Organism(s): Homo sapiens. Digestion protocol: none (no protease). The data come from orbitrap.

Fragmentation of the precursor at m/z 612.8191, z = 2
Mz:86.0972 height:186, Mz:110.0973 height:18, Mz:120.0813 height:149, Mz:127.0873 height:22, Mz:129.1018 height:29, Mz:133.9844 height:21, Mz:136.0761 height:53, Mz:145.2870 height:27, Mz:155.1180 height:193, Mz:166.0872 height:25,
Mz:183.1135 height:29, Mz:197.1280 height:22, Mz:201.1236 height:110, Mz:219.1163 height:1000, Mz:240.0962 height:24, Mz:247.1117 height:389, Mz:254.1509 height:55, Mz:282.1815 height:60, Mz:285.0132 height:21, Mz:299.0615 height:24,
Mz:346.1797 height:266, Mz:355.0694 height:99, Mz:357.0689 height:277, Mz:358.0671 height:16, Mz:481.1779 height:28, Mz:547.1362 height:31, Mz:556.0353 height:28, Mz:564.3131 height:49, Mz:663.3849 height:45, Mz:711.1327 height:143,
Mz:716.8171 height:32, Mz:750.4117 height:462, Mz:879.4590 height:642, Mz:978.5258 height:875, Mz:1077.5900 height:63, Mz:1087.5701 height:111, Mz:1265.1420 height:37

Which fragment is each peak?
ion	m/z
y1 +F	166.0872
y4 +ERI	564.3131
y5 +V	663.3849
y6 +S	750.4117
y7 +E	879.4590
y8 +V	978.5258
y9 +V	1077.5900
b2 +M(+15.99)V	247.1117
b3 +V	346.1797
b2-CH4SO	183.1135
b3-CH4SO	282.1815
a2	219.1163
imm L/I	86.0972
imm F	120.0813

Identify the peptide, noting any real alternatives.
M(+15.99)VVESVERIF
Match confidence: 99%

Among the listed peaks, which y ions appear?
y1, y4, y5, y6, y7, y8 and y9.

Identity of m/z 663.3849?
mz=663.3849; ion=y5; description=the last 5 residues (VERIF), charge 1+

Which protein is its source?
NGFI-A-binding protein 2 (NAB2, Q15742), residues 244 to 253.